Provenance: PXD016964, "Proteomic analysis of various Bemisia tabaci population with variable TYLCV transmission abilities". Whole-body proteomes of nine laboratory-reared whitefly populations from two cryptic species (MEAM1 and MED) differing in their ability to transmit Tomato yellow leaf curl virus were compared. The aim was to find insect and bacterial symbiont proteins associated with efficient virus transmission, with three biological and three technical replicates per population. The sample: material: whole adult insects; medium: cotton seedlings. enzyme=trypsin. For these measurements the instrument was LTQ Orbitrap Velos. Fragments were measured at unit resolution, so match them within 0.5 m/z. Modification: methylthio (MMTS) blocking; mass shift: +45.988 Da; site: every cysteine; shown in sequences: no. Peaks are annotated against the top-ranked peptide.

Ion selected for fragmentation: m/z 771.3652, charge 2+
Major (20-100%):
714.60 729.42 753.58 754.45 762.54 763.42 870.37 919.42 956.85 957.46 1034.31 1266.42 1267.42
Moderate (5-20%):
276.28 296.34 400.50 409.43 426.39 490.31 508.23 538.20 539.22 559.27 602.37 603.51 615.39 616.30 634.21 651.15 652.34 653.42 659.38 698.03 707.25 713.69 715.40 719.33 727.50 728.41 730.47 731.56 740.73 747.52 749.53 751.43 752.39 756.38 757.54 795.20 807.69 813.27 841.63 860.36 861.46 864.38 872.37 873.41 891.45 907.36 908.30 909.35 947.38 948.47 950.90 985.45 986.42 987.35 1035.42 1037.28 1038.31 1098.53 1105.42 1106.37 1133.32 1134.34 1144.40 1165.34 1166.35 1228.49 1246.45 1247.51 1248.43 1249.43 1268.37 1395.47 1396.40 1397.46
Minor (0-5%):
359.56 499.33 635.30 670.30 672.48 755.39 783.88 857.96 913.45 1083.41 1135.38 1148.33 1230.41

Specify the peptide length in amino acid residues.
Number of residues: 12.

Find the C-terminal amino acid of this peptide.
K, that is, lysine.

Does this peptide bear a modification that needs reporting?
Negative.

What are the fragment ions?
538.20 y4
651.15 y5 +L
908.30 y7 +EQ
1037.28 y8 +E
1165.34 y9 +Q
1266.42 y10 +T
276.28 b2 +FK
1133.32 b9
1246.45 b10 +L
1395.47 b11 +C
1148.33 y9-NH3
1248.43 y10-H2O
1228.49 b10-H2O
762.54 parent-H2O²⁺
909.35 y7 M+1
1038.31 y8 M+1
1134.34 b9 M+1
1166.35 y9 M+1
1247.51 b10 M+1
1249.43 y10-H2O M+1
1267.42 y10 M+1
1396.40 b11 M+1

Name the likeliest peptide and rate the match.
{"FKTQEEQLELCK": 0.90}

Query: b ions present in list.
b2, b9, b10 and b11.

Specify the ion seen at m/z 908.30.
The ion at m/z 908.30 is y7, corresponding to the last 7 residues (EQLELCK), charge 1+.

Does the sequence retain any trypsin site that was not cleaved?
Missed cleavages: 1; C-terminal to K2.